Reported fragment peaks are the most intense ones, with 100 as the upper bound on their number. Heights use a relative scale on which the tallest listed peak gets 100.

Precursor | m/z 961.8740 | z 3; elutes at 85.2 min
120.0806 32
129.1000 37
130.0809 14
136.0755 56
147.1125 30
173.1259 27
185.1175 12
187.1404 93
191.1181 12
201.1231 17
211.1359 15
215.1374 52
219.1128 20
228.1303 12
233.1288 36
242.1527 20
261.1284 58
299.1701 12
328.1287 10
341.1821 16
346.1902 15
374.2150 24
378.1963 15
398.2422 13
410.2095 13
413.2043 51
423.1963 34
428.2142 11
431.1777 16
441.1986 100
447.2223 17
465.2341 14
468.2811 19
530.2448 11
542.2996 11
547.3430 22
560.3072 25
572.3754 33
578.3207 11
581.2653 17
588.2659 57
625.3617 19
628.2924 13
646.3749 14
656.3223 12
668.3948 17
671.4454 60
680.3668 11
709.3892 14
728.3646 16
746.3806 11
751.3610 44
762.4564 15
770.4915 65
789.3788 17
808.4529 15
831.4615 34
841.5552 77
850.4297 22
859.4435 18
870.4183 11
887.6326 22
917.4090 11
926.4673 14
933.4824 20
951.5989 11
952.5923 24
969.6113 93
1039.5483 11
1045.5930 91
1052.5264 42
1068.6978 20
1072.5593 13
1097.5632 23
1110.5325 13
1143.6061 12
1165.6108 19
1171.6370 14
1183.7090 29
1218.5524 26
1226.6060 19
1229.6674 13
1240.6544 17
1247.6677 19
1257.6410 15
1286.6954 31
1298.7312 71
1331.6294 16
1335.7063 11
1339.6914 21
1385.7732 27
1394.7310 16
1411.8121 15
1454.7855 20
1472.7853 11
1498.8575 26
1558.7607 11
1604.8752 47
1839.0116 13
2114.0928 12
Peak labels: 147.1125 [y1] | 572.3754 [y5] | 671.4454 [y6] | 841.5552 [y8] | 969.6113 [y9] | 1068.6978 [y10] | 1183.7090 [y11] | 1298.7312 [y12] | 1411.8121 [y13] | 1498.8575 [y14] | 1839.0116 [y18] | 215.1374 [b2] | 378.1963 [b3] | 465.2341 [b4] | 578.3207 [b5] | 1045.5930 [b9] | 1229.6674 [b11] | 1286.6954 [b12] | 1385.7732 [b13] | 1472.7853 [b14] | 2114.0928 [b20] | 952.5923 [y9-NH3] | 447.2223 [b4-H2O] | 560.3072 [b5-H2O] | 1454.7855 [b14-H2O] | 1247.6677 [b24-NH3²⁺] | 299.1701 [int VQA] | 341.1821 [int PSGV] | 398.2422 [int VQAV] | 428.2142 [int PSGVS] | 431.1777 [int SIDD] | 468.2811 [int LKPE] | 136.0755 [Imm-Y]
First choice: TIYSLKPELPSGVSIDDVQAVVQAIIK 0.99
Chemical formula: C131H219N31O41; Explained intensity: 39%; Bond coverage: 18 of 26; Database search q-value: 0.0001; Measured neutral mass: 2882.600 Da

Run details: The digestion used trypsin.